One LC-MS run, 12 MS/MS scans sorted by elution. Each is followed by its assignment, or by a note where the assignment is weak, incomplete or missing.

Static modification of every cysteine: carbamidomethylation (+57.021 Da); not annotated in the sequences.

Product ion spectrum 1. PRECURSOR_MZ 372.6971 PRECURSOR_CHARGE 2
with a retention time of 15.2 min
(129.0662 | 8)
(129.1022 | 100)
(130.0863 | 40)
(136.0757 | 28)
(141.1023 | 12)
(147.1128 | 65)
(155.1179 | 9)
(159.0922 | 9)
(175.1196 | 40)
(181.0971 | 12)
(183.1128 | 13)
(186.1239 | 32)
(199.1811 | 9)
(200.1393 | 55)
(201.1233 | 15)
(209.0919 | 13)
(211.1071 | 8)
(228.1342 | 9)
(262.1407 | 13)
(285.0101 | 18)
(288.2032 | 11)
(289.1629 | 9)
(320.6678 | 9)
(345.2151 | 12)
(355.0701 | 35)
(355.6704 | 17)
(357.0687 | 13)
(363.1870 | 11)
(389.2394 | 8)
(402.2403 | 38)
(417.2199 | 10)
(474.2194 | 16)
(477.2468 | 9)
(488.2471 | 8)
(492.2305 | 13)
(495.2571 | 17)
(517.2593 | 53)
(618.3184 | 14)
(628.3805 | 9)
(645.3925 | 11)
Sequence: NIN(+0.98)GPTK (confidence 0.98)
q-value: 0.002
Precursor neutral mass: 743.380 Da
Order taken from the database: N1-I2, P5-T6
Assigned peaks:
(129.0662 | 8) <?>
(129.1022 | 100) <y1-H2O>
(130.0863 | 40) <y1-NH3>
(136.0757 | 28) <?>
(141.1023 | 12) <?>
(147.1128 | 65) <y1>
(155.1179 | 9) <?>
(159.0922 | 9) <?>
(175.1196 | 40) <?>
(181.0971 | 12) <?>
(183.1128 | 13) <?>
(186.1239 | 32) <?>
(199.1811 | 9) <?>
(200.1393 | 55) <a2>
(201.1233 | 15) <?>
(209.0919 | 13) <?>
(211.1071 | 8) <b2-NH3>
(228.1342 | 9) <b2>
(262.1407 | 13) <?>
(285.0101 | 18) <?>
(288.2032 | 11) <?>
(289.1629 | 9) <?>
(320.6678 | 9) <?>
(345.2151 | 12) <y3>
(355.0701 | 35) <?>
(355.6704 | 17) <?>
(357.0687 | 13) <?>
(363.1870 | 11) <?>
(389.2394 | 8) <?>
(402.2403 | 38) <y4>
(417.2199 | 10) <?>
(474.2194 | 16) <?>
(477.2468 | 9) <?>
(488.2471 | 8) <?>
(492.2305 | 13) <?>
(495.2571 | 17) <?>
(517.2593 | 53) <y5>
(618.3184 | 14) <?>
(628.3805 | 9) <?>
(645.3925 | 11) <?>

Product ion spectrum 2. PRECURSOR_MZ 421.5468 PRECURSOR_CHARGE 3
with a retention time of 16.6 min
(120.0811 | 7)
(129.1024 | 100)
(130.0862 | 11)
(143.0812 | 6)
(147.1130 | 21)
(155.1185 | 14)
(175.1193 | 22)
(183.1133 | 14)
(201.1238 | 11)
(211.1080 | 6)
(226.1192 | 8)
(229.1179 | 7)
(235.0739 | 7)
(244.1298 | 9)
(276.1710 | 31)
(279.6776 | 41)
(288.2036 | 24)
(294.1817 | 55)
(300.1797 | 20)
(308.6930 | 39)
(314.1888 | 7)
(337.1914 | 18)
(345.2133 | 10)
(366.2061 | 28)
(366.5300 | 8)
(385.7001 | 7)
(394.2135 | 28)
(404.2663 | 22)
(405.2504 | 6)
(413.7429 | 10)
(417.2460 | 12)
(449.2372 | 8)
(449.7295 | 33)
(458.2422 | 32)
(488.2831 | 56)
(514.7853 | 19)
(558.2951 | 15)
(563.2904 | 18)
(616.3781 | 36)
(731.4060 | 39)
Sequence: M(+15.99)SLQNN(+0.98)GVARR (confidence 0.98)
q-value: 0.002
Precursor neutral mass: 1261.619 Da
Order taken from the database: G7-R10
Assigned peaks:
(120.0811 | 7) <?>
(129.1024 | 100) <?>
(130.0862 | 11) <?>
(143.0812 | 6) <?>
(147.1130 | 21) <?>
(155.1185 | 14) <?>
(175.1193 | 22) <y1>
(183.1133 | 14) <?>
(201.1238 | 11) <?>
(211.1080 | 6) <?>
(226.1192 | 8) <?>
(229.1179 | 7) <?>
(235.0739 | 7) <b2>
(244.1298 | 9) <?>
(276.1710 | 31) <?>
(279.6776 | 41) <y5++>
(288.2036 | 24) <?>
(294.1817 | 55) <?>
(300.1797 | 20) <?>
(308.6930 | 39) <?>
(314.1888 | 7) <?>
(337.1914 | 18) <y6++>
(345.2133 | 10) <?>
(366.2061 | 28) <?>
(366.5300 | 8) <?>
(385.7001 | 7) <y7-NH3++>
(394.2135 | 28) <y7++>
(404.2663 | 22) <?>
(405.2504 | 6) <?>
(413.7429 | 10) <?>
(417.2460 | 12) <?>
(449.2372 | 8) <?>
(449.7295 | 33) <y8-NH3++>
(458.2422 | 32) <y8++>
(488.2831 | 56) <?>
(514.7853 | 19) <y9++>
(558.2951 | 15) <y10++>
(563.2904 | 18) <?>
(616.3781 | 36) <?>
(731.4060 | 39) <?>

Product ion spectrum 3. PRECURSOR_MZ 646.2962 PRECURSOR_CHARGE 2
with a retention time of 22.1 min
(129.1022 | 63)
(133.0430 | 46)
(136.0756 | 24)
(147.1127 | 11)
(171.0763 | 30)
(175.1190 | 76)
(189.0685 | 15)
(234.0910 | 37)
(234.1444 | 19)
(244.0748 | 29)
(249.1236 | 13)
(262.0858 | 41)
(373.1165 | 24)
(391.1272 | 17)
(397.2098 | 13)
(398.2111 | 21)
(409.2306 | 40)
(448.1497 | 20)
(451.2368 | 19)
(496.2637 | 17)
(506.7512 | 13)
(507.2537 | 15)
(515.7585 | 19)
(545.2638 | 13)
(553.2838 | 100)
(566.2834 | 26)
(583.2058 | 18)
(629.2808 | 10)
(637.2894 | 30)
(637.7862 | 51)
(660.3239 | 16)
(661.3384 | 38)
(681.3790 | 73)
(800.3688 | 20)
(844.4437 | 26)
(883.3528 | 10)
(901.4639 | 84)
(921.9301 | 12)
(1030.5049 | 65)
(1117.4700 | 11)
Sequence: CTEGYKGSPHR (confidence 0.99)
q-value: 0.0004
Precursor neutral mass: 1290.578 Da
Order taken from the database: P9-H10
Assigned peaks:
(129.1022 | 63) <?>
(133.0430 | 46) <a1>
(136.0756 | 24) <Imm-Y>
(147.1127 | 11) <?>
(171.0763 | 30) <?>
(175.1190 | 76) <y1>
(189.0685 | 15) <?>
(234.0910 | 37) <a2>
(234.1444 | 19) <?>
(244.0748 | 29) <b2-H2O>
(249.1236 | 13) <?>
(262.0858 | 41) <b2>
(373.1165 | 24) <b3-H2O>
(391.1272 | 17) <b3>
(397.2098 | 13) <?>
(398.2111 | 21) <?>
(409.2306 | 40) <y3>
(448.1497 | 20) <b4>
(451.2368 | 19) <y8++>
(496.2637 | 17) <y4>
(506.7512 | 13) <y9-H2O++>
(507.2537 | 15) <y9-H2O++ isotope>
(515.7585 | 19) <y9++>
(545.2638 | 13) <?>
(553.2838 | 100) <y5>
(566.2834 | 26) <y10++>
(583.2058 | 18) <?>
(629.2808 | 10) <?>
(637.2894 | 30) <p-H2O++>
(637.7862 | 51) <p-NH3++>
(660.3239 | 16) <?>
(661.3384 | 38) <?>
(681.3790 | 73) <y6>
(800.3688 | 20) <?>
(844.4437 | 26) <y7>
(883.3528 | 10) <b8>
(901.4639 | 84) <y8>
(921.9301 | 12) <?>
(1030.5049 | 65) <y9>
(1117.4700 | 11) <b10>

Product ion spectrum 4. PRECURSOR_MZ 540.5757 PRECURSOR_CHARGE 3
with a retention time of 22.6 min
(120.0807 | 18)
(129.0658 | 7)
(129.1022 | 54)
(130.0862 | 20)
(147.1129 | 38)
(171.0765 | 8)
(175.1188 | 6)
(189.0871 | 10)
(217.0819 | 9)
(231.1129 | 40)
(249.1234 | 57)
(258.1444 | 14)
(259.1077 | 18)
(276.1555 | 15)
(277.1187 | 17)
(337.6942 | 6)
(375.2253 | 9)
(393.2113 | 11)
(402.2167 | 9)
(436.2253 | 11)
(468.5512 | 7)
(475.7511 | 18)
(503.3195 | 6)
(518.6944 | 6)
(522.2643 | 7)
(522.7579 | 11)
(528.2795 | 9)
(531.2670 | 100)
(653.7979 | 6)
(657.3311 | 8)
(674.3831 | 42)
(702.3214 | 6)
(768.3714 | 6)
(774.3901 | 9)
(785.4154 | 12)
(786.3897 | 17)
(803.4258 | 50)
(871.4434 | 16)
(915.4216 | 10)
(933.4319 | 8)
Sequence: TDPTSSCPPDGRW(+15.99)K (confidence 0.35)
Precursor neutral mass: 1618.705 Da
Assigned peaks:
(120.0807 | 18) <?>
(129.0658 | 7) <?>
(129.1022 | 54) <y1-H2O>
(130.0862 | 20) <y1-NH3>
(147.1129 | 38) <y1>
(171.0765 | 8) <?>
(175.1188 | 6) <?>
(189.0871 | 10) <a2>
(217.0819 | 9) <b2>
(231.1129 | 40) <?>
(249.1234 | 57) <?>
(258.1444 | 14) <?>
(259.1077 | 18) <?>
(276.1555 | 15) <?>
(277.1187 | 17) <?>
(337.6942 | 6) <?>
(375.2253 | 9) <?>
(393.2113 | 11) <?>
(402.2167 | 9) <?>
(436.2253 | 11) <y7++>
(468.5512 | 7) <y12+++>
(475.7511 | 18) <?>
(503.3195 | 6) <?>
(518.6944 | 6) <?>
(522.2643 | 7) <?>
(522.7579 | 11) <?>
(528.2795 | 9) <?>
(531.2670 | 100) <?>
(653.7979 | 6) <y11++>
(657.3311 | 8) <?>
(674.3831 | 42) <?>
(702.3214 | 6) <y12++>
(768.3714 | 6) <?>
(774.3901 | 9) <y6>
(785.4154 | 12) <?>
(786.3897 | 17) <?>
(803.4258 | 50) <?>
(871.4434 | 16) <y7>
(915.4216 | 10) <?>
(933.4319 | 8) <?>

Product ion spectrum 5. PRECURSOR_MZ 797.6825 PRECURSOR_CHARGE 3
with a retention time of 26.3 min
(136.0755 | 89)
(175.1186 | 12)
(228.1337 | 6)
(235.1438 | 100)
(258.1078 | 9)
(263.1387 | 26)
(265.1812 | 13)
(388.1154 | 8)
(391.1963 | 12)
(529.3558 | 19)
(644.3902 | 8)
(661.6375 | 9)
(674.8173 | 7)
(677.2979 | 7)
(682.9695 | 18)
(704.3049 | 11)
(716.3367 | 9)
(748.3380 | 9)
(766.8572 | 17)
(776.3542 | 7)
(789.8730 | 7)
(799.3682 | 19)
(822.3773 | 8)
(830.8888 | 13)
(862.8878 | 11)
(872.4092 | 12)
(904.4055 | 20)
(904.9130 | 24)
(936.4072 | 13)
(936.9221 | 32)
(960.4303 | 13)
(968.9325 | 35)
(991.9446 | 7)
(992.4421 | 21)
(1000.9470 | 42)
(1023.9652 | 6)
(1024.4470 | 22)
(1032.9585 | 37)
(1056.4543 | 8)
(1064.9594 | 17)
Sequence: YVQEM(+15.99)QTMM(+31.99)EQNADDVRVR (confidence 0.20); else YVQEM(+15.99)QTM(+31.99)MEQNADDVRVR (confidence 0.15)
Precursor neutral mass: 2390.026 Da
Assigned peaks, taking the likeliest candidate:
(136.0755 | 89) <Imm-Y>
(175.1186 | 12) <y1>
(228.1337 | 6) <internal VQ>
(235.1438 | 100) <a2>
(258.1078 | 9) <internal QE>
(263.1387 | 26) <b2>
(265.1812 | 13) <y4++>
(388.1154 | 8) <?>
(391.1963 | 12) <b3>
(529.3558 | 19) <y4>
(644.3902 | 8) <y5>
(661.6375 | 9) <?>
(674.8173 | 7) <?>
(677.2979 | 7) <?>
(682.9695 | 18) <?>
(704.3049 | 11) <?>
(716.3367 | 9) <?>
(748.3380 | 9) <y12++>
(766.8572 | 17) <?>
(776.3542 | 7) <p-CH4SO+++>
(789.8730 | 7) <?>
(799.3682 | 19) <?>
(822.3773 | 8) <?>
(830.8888 | 13) <?>
(862.8878 | 11) <y14++>
(872.4092 | 12) <?>
(904.4055 | 20) <y15-CH4SO++>
(904.9130 | 24) <y15-CH4SO++ isotope>
(936.4072 | 13) <y15++>
(936.9221 | 32) <?>
(960.4303 | 13) <?>
(968.9325 | 35) <?>
(991.9446 | 7) <?>
(992.4421 | 21) <?>
(1000.9470 | 42) <?>
(1023.9652 | 6) <?>
(1024.4470 | 22) <?>
(1032.9585 | 37) <y17-CH4SO++>
(1056.4543 | 8) <y17-NH3++>
(1064.9594 | 17) <y17++>

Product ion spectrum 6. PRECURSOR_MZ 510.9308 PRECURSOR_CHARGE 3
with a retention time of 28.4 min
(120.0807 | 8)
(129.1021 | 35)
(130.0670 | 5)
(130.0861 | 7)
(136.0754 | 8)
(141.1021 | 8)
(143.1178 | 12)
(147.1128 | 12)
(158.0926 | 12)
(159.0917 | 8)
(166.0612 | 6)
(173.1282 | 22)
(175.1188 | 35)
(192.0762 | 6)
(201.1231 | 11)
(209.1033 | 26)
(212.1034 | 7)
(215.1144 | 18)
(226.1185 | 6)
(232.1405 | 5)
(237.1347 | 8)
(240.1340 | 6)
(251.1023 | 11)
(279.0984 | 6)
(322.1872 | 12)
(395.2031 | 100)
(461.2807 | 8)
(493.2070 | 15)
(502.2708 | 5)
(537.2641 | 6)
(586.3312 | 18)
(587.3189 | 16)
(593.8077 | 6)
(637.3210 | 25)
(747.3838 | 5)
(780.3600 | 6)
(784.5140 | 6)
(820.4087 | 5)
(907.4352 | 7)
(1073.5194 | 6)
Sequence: GSISIDENKPVTN(+0.98)R (confidence 0.60); else GSISIDEN(+0.98)KPVTNR (confidence 0.25)
Precursor neutral mass: 1529.771 Da
Assigned peaks, taking the likeliest candidate:
(120.0807 | 8) <?>
(129.1021 | 35) <?>
(130.0670 | 5) <?>
(130.0861 | 7) <?>
(136.0754 | 8) <?>
(141.1021 | 8) <?>
(143.1178 | 12) <?>
(147.1128 | 12) <?>
(158.0926 | 12) <y1-NH3>
(159.0917 | 8) <?>
(166.0612 | 6) <?>
(173.1282 | 22) <?>
(175.1188 | 35) <y1>
(192.0762 | 6) <?>
(201.1231 | 11) <?>
(209.1033 | 26) <?>
(212.1034 | 7) <?>
(215.1144 | 18) <?>
(226.1185 | 6) <?>
(232.1405 | 5) <?>
(237.1347 | 8) <?>
(240.1340 | 6) <b3-H2O>
(251.1023 | 11) <?>
(279.0984 | 6) <?>
(322.1872 | 12) <?>
(395.2031 | 100) <?>
(461.2807 | 8) <?>
(493.2070 | 15) <?>
(502.2708 | 5) <?>
(537.2641 | 6) <y9++>
(586.3312 | 18) <?>
(587.3189 | 16) <y5>
(593.8077 | 6) <y10++>
(637.3210 | 25) <y11++>
(747.3838 | 5) <?>
(780.3600 | 6) <?>
(784.5140 | 6) <?>
(820.4087 | 5) <?>
(907.4352 | 7) <?>
(1073.5194 | 6) <y9>

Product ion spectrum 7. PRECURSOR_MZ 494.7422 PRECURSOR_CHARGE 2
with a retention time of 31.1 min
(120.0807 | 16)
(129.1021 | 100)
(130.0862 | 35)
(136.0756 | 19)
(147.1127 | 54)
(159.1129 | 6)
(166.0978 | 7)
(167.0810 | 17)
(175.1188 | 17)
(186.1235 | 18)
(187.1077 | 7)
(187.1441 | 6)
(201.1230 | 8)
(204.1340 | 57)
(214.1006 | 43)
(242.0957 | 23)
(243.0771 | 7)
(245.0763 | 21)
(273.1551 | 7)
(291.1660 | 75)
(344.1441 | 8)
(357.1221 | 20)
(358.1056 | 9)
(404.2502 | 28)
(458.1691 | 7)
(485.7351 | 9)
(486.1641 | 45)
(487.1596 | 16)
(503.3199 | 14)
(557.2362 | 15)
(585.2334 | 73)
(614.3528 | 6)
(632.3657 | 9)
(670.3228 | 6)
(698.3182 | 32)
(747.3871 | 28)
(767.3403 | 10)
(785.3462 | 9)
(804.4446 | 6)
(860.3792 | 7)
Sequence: QMDE(-18.01)VLSGK (confidence 0.35); else QMD(-18.01)EVLSGK (confidence 0.30)
Precursor neutral mass: 987.470 Da
Assigned peaks, taking the likeliest candidate:
(120.0807 | 16) <?>
(129.1021 | 100) <y1-H2O>
(130.0862 | 35) <y1-NH3>
(136.0756 | 19) <?>
(147.1127 | 54) <y1>
(159.1129 | 6) <?>
(166.0978 | 7) <?>
(167.0810 | 17) <?>
(175.1188 | 17) <?>
(186.1235 | 18) <y2-H2O>
(187.1077 | 7) <y2-NH3>
(187.1441 | 6) <?>
(201.1230 | 8) <internal LS>
(204.1340 | 57) <y2>
(214.1006 | 43) <?>
(242.0957 | 23) <b2-H2O>
(243.0771 | 7) <b2-NH3>
(245.0763 | 21) <?>
(273.1551 | 7) <y3-H2O>
(291.1660 | 75) <y3>
(344.1441 | 8) <?>
(357.1221 | 20) <b3-H2O>
(358.1056 | 9) <b3-NH3>
(404.2502 | 28) <y4>
(458.1691 | 7) <a4>
(485.7351 | 9) <p-H2O++>
(486.1641 | 45) <b4>
(487.1596 | 16) <?>
(503.3199 | 14) <y5>
(557.2362 | 15) <a5>
(585.2334 | 73) <b5>
(614.3528 | 6) <y6>
(632.3657 | 9) <?>
(670.3228 | 6) <a6>
(698.3182 | 32) <b6>
(747.3871 | 28) <?>
(767.3403 | 10) <b7-H2O>
(785.3462 | 9) <b7>
(804.4446 | 6) <?>
(860.3792 | 7) <?>

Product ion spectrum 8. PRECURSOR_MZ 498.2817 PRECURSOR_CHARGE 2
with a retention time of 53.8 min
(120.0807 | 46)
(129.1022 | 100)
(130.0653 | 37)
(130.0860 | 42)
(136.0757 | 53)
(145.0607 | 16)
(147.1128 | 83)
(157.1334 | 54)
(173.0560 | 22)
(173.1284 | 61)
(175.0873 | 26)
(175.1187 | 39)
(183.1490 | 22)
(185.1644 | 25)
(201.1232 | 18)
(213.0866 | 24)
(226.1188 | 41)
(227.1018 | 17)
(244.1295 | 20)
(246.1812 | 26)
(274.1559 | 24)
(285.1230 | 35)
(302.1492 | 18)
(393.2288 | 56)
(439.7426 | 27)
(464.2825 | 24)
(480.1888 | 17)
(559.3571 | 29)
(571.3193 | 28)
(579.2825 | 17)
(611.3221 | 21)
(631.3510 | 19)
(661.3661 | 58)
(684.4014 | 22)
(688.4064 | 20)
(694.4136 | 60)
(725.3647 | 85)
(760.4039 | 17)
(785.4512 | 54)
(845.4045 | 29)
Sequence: VW(+15.99)AYLTVK (confidence 0.40)
Precursor neutral mass: 994.549 Da
Assigned peaks:
(120.0807 | 46) <?>
(129.1022 | 100) <y1-H2O>
(130.0653 | 37) <?>
(130.0860 | 42) <y1-NH3>
(136.0757 | 53) <Imm-Y>
(145.0607 | 16) <?>
(147.1128 | 83) <y1>
(157.1334 | 54) <?>
(173.0560 | 22) <?>
(173.1284 | 61) <?>
(175.0873 | 26) <?>
(175.1187 | 39) <?>
(183.1490 | 22) <?>
(185.1644 | 25) <?>
(201.1232 | 18) <?>
(213.0866 | 24) <?>
(226.1188 | 41) <?>
(227.1018 | 17) <?>
(244.1295 | 20) <?>
(246.1812 | 26) <y2>
(274.1559 | 24) <a2>
(285.1230 | 35) <?>
(302.1492 | 18) <b2>
(393.2288 | 56) <?>
(439.7426 | 27) <y7-H2O++>
(464.2825 | 24) <?>
(480.1888 | 17) <?>
(559.3571 | 29) <?>
(571.3193 | 28) <?>
(579.2825 | 17) <?>
(611.3221 | 21) <?>
(631.3510 | 19) <?>
(661.3661 | 58) <?>
(684.4014 | 22) <?>
(688.4064 | 20) <?>
(694.4136 | 60) <y6>
(725.3647 | 85) <?>
(760.4039 | 17) <?>
(785.4512 | 54) <?>
(845.4045 | 29) <?>

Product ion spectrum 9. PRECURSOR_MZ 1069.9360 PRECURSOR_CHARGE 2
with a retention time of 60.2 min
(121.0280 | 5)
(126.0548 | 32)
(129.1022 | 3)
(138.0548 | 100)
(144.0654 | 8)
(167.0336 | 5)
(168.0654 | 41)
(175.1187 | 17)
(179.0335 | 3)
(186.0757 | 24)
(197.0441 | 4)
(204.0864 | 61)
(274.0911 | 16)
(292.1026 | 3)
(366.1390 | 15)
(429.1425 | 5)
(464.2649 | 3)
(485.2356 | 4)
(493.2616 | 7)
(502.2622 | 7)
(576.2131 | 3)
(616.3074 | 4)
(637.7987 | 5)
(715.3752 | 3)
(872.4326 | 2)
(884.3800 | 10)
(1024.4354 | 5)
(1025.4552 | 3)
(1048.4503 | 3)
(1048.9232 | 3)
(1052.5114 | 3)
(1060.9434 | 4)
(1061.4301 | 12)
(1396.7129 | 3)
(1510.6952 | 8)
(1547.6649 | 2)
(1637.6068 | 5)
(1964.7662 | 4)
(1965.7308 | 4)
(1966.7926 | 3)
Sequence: no confident match
Precursor neutral mass: 2137.857 Da

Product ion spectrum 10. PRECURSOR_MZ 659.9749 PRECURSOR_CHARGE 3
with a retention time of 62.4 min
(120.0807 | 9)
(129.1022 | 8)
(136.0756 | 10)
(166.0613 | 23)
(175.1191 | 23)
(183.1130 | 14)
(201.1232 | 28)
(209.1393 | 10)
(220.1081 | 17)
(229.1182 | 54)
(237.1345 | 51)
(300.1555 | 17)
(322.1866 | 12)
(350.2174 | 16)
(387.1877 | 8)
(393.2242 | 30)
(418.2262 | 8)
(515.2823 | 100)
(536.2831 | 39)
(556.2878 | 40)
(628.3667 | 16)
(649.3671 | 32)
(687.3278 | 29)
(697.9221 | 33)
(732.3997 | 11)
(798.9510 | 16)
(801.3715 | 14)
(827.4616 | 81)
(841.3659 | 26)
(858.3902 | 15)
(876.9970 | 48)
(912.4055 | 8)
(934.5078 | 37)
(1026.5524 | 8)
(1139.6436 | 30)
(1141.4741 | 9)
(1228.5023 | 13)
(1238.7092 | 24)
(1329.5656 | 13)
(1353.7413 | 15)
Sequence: VHLDAITSDN(-17.03)AGNMYAFR (confidence 0.60)
Precursor neutral mass: 1976.903 Da
Assigned peaks:
(120.0807 | 9) <Imm-F>
(129.1022 | 8) <?>
(136.0756 | 10) <Imm-Y>
(166.0613 | 23) <?>
(175.1191 | 23) <y1>
(183.1130 | 14) <?>
(201.1232 | 28) <internal LD-CO>
(209.1393 | 10) <a2>
(220.1081 | 17) <?>
(229.1182 | 54) <internal LD>
(237.1345 | 51) <b2>
(300.1555 | 17) <internal LDA>
(322.1866 | 12) <y2>
(350.2174 | 16) <b3>
(387.1877 | 8) <?>
(393.2242 | 30) <y3>
(418.2262 | 8) <?>
(515.2823 | 100) <?>
(536.2831 | 39) <b5>
(556.2878 | 40) <y4>
(628.3667 | 16) <?>
(649.3671 | 32) <b6>
(687.3278 | 29) <y5>
(697.9221 | 33) <?>
(732.3997 | 11) <b7-H2O>
(798.9510 | 16) <?>
(801.3715 | 14) <y6>
(827.4616 | 81) <?>
(841.3659 | 26) <y7-NH3>
(858.3902 | 15) <y7>
(876.9970 | 48) <?>
(912.4055 | 8) <y8-NH3>
(934.5078 | 37) <?>
(1026.5524 | 8) <?>
(1139.6436 | 30) <?>
(1141.4741 | 9) <y10>
(1228.5023 | 13) <y11>
(1238.7092 | 24) <?>
(1329.5656 | 13) <?>
(1353.7413 | 15) <?>

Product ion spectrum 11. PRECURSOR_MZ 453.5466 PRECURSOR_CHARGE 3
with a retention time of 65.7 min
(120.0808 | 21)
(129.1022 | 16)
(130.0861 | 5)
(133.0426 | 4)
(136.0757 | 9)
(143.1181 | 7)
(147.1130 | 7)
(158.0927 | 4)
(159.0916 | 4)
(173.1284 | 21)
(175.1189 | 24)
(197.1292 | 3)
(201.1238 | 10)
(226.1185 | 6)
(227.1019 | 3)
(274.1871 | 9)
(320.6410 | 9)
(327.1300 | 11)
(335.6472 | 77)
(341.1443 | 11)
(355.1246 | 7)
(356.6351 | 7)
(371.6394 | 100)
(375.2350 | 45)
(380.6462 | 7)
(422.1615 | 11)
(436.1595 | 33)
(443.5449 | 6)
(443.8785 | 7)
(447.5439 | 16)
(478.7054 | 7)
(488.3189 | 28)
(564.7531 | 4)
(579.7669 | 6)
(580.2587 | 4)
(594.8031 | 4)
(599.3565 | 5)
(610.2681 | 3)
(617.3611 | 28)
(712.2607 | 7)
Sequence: SLFSPGDEITVR with a calcium ion in place of two protons (+37.947 Da) (unlocalised) (confidence 0.90)
Precursor neutral mass: 1357.618 Da
Assigned peaks:
(120.0808 | 21) <Imm-F>
(129.1022 | 16) <?>
(130.0861 | 5) <?>
(133.0426 | 4) <?>
(136.0757 | 9) <?>
(143.1181 | 7) <?>
(147.1130 | 7) <?>
(158.0927 | 4) <y1-NH3>
(159.0916 | 4) <?>
(173.1284 | 21) <a2>
(175.1189 | 24) <y1>
(197.1292 | 3) <?>
(201.1238 | 10) <b2>
(226.1185 | 6) <?>
(227.1019 | 3) <?>
(274.1871 | 9) <y2>
(320.6410 | 9) <?>
(327.1300 | 11) <?>
(335.6472 | 77) <?>
(341.1443 | 11) <?>
(355.1246 | 7) <?>
(356.6351 | 7) <?>
(371.6394 | 100) <?>
(375.2350 | 45) <y3>
(380.6462 | 7) <?>
(422.1615 | 11) <?>
(436.1595 | 33) <?>
(443.5449 | 6) <?>
(443.8785 | 7) <?>
(447.5439 | 16) <p-H2O+++>
(478.7054 | 7) <?>
(488.3189 | 28) <y4>
(564.7531 | 4) <?>
(579.7669 | 6) <?>
(580.2587 | 4) <?>
(594.8031 | 4) <?>
(599.3565 | 5) <y5-H2O>
(610.2681 | 3) <?>
(617.3611 | 28) <y5>
(712.2607 | 7) <?>

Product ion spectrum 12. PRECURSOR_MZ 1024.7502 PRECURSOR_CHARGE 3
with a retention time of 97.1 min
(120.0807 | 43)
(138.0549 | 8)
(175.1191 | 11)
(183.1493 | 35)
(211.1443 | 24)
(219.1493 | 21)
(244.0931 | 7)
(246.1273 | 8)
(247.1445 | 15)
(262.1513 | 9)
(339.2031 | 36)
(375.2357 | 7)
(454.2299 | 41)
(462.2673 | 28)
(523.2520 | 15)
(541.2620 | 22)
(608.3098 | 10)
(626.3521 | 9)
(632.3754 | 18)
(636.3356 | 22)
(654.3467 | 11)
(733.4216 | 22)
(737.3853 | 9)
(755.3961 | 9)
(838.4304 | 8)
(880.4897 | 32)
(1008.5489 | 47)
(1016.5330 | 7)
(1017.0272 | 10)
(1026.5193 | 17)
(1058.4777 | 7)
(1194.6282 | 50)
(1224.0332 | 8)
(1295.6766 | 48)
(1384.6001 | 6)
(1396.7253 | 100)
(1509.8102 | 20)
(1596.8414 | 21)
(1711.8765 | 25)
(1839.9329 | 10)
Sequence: VFASSDEDEEEAAFSCFATDFSPNSYK with a sodium ion in place of a proton (+21.982 Da) (unlocalised) (confidence 0.40)
Precursor neutral mass: 3071.229 Da
Assigned peaks:
(120.0807 | 43) <Imm-F>
(138.0549 | 8) <?>
(175.1191 | 11) <?>
(183.1493 | 35) <?>
(211.1443 | 24) <?>
(219.1493 | 21) <a2>
(244.0931 | 7) <?>
(246.1273 | 8) <?>
(247.1445 | 15) <b2>
(262.1513 | 9) <?>
(339.2031 | 36) <?>
(375.2357 | 7) <?>
(454.2299 | 41) <?>
(462.2673 | 28) <?>
(523.2520 | 15) <?>
(541.2620 | 22) <?>
(608.3098 | 10) <y5>
(626.3521 | 9) <?>
(632.3754 | 18) <?>
(636.3356 | 22) <?>
(654.3467 | 11) <?>
(733.4216 | 22) <?>
(737.3853 | 9) <?>
(755.3961 | 9) <?>
(838.4304 | 8) <?>
(880.4897 | 32) <?>
(1008.5489 | 47) <?>
(1016.5330 | 7) <?>
(1017.0272 | 10) <?>
(1026.5193 | 17) <?>
(1058.4777 | 7) <y9>
(1194.6282 | 50) <?>
(1224.0332 | 8) <?>
(1295.6766 | 48) <?>
(1384.6001 | 6) <?>
(1396.7253 | 100) <?>
(1509.8102 | 20) <?>
(1596.8414 | 21) <?>
(1711.8765 | 25) <?>
(1839.9329 | 10) <?>

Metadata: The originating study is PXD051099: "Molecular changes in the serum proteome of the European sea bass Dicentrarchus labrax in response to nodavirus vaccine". Organism of origin: Dicentrarchus labrax. The sample: material: blood serum. Enzymatic digestion was performed using trypsin. Recorded on Orbitrap Exploris 480.